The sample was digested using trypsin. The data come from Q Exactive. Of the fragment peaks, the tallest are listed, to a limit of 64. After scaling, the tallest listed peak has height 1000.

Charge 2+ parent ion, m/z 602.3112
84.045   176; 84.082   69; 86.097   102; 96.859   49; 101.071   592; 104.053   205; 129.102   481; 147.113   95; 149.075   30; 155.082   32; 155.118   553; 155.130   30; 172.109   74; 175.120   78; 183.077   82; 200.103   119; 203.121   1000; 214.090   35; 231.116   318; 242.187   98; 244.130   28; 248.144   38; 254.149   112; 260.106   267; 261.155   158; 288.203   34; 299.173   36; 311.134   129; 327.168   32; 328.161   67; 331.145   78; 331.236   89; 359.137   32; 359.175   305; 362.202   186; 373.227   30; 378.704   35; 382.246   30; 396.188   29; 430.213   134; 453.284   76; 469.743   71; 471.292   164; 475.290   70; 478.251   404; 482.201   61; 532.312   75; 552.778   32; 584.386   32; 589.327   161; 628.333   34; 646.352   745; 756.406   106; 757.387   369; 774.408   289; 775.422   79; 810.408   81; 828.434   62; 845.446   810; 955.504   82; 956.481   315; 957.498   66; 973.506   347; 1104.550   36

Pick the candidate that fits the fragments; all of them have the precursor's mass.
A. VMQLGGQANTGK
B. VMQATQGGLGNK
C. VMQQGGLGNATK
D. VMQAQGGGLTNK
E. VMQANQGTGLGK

Option D: VMQAQGGGLTNK. Count of matched b and y ions: 7 for A, 10 for B, 8 for C, 15 for D and 11 for E.

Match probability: 99%
Labelled peaks: 147.113 y(1) | 261.155 y(2) | 362.202 y(3) | 475.290 y(4) | 532.312 y(5) | 589.327 y(6) | 646.352 y(7) | 774.408 y(8) | 845.446 y(9) | 973.506 y(10) | 1104.550 y(11) | 552.778 y(11)(2+) | 231.116 b(2) | 359.175 b(3) | 430.213 b(4) | 129.102 y(1)-H2O | 244.130 y(2)-NH3 | 628.333 y(7)-H2O | 756.406 y(8)-H2O | 757.387 y(8)-NH3 | 378.704 y(8)-H2O(2+) | 828.434 y(9)-NH3 | 955.504 y(10)-H2O | 956.481 y(10)-NH3 | 478.251 y(10)-H2O(2+) | 203.121 a(2) | 172.109 int QA-CO | 200.103 int QA | 260.106 int MQ | 328.161 int QAQ | 331.145 int MQA | 84.045 Imm-Q-NH3 | 84.082 Imm-K-NH3 | 86.097 Imm-L/I | 101.071 Imm-Q | 104.053 Imm-M